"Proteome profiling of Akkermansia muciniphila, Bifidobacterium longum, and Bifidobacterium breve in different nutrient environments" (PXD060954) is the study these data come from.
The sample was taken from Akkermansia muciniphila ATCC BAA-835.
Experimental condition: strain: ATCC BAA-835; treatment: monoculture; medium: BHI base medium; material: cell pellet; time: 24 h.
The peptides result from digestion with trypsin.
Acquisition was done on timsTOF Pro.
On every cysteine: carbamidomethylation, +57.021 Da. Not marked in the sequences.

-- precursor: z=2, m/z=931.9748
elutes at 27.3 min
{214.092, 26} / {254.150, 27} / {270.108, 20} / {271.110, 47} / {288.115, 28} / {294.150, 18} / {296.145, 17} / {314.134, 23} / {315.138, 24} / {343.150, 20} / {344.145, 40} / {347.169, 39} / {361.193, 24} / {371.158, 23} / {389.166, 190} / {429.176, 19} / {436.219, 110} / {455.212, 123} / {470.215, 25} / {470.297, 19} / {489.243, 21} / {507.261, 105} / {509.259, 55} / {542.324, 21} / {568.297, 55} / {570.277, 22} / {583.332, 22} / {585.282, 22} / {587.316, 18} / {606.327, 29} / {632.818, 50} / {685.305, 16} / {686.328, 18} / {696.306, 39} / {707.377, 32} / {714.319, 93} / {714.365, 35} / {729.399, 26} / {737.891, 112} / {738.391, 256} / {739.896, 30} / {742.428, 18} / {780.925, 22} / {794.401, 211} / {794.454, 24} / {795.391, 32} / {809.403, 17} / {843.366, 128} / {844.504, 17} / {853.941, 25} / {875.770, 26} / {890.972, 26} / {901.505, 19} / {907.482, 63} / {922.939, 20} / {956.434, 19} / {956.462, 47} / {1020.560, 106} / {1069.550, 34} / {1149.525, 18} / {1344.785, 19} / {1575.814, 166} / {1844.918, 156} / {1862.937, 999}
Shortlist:
  GTETPVEELISTVAAAM(ox)K	99%
Matched intensity: 67% | Species: Akkermansia muciniphila
Annotation: {"y2 +M(ox)K": 294.150, "y4 +AA": 436.219, "y5 +A": 507.261, "y6 +V": 606.327, "y7 +T": 707.377, "y8 +S": 794.401, "y9 +I": 907.482, "y10 +L": 1020.560, "y14^2": 737.891, "y15 +T": 1575.814, "b3 +GTE": 288.115, "b4 +T": 389.166, "b6 +PV": 585.282, "b7 +E": 714.319, "b8 +E": 843.366, "b9 +L": 956.462, "b10 +I": 1069.550, "y6-CH4SO": 542.324, "b3-H2O": 270.108, "b4-H2O": 371.158, "b7-H2O": 696.306, "a7": 686.328, "prec": 1862.937, "int(PVEE)": 455.212, "int(PVEEL)": 568.297}